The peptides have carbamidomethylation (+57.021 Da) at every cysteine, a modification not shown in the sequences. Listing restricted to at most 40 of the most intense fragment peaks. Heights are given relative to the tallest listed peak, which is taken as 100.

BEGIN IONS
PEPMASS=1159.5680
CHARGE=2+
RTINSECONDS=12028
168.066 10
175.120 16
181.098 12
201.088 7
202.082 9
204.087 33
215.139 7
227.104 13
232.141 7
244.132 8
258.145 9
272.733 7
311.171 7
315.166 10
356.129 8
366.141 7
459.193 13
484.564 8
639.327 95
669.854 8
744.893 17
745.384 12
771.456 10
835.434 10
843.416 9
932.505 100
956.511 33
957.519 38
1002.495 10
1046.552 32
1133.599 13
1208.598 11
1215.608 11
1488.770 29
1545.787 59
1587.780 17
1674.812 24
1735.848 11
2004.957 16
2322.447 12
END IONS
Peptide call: NSLPTMEGPPTFNPPVPYFGR (high, 99%)
Modifications: none | Formula: C107H156N26O30S | Monoisotopic mass: 2317.1201 Da | Mass error: +0.6 ppm | Backbone bonds with an ion: 11 of 20 | Protein: Galectin-4 (LGALS4, P56470) | Location: 177-197
Ion assignments: 932.505 [y8] | 639.327 [y5] | 1545.787 [y14] | 1046.552 [y9] | 1488.770 [y13] | 1674.812 [y15] | 744.893 [y13^2] | 175.120 [y1] | 459.193 [internal-PTME] | 315.166 [b3] | 1002.495 [y18^2] | 835.434 [y7] | 202.082 [b2] | 232.141 [y2]

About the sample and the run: Organism of origin: Homo sapiens. Recorded for this sample: material: colon mucosa biopsy; clinical group: rheumatoid arthritis, gastrointestinal healthy; method: label-free LC-MS/MS, Q Exactive Plus, positive DDA. Tandem mass spectra were obtained by HCD.